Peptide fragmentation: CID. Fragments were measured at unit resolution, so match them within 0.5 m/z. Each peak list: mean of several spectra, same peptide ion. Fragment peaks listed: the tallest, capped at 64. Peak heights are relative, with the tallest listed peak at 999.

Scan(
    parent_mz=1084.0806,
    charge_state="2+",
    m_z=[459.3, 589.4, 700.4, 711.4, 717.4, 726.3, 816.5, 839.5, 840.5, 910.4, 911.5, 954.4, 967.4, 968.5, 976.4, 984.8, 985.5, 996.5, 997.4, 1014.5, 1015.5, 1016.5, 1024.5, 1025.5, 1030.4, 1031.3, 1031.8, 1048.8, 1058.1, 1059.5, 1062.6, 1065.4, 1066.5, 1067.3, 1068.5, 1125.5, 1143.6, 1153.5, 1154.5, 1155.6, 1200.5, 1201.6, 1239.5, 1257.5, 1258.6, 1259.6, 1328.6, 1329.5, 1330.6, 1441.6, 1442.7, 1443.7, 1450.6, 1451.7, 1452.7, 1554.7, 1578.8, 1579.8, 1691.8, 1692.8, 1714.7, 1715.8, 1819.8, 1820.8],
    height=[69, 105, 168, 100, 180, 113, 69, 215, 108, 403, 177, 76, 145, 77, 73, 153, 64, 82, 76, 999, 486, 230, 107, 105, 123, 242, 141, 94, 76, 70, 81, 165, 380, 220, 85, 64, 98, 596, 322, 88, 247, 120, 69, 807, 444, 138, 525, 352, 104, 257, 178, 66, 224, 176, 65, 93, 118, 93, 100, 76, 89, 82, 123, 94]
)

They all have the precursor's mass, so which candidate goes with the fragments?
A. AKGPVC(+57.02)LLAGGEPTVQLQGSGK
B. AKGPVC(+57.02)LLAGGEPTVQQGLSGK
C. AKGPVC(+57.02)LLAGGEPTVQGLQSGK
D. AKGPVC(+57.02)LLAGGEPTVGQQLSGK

A, peptide AKGPVC(+57.02)LLAGGEPTVQLQGSGK. b and y ions matched in the spectrum: 23 for A, 21 for B, 21 for C and 19 for D.

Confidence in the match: firm, 99%
Fragment assignments:
m/z 589.4: y6
m/z 717.4: y7
m/z 816.5: y8
m/z 1014.5: y10
m/z 1143.6: y11
m/z 1200.5: y12
m/z 1257.5: y13
m/z 1328.6: y14
m/z 1441.6: y15
m/z 1554.7: y16
m/z 1714.7: y17
m/z 1048.8: y21^2+
m/z 726.3: b7
m/z 839.5: b8
m/z 910.4: b9
m/z 967.4: b10
m/z 1024.5: b11
m/z 1153.5: b12
m/z 1450.6: b15
m/z 1578.8: b16
m/z 1691.8: b17
m/z 1819.8: b18
m/z 1239.5: y13-H2O
m/z 996.5: a11 or y10-H2O
m/z 840.5: b8 isotope
m/z 911.5: b9 isotope
m/z 968.5: b10 isotope
m/z 1015.5: y10 isotope
m/z 1154.5: b12 isotope
m/z 1201.6: y12 isotope
m/z 1258.6: y13 isotope
m/z 1329.5: y14 isotope
m/z 1442.7: y15 isotope
m/z 1451.7: b15 isotope
m/z 1579.8: b16 isotope
m/z 1692.8: b17 isotope
m/z 1715.8: y17 isotope
m/z 1820.8: b18 isotope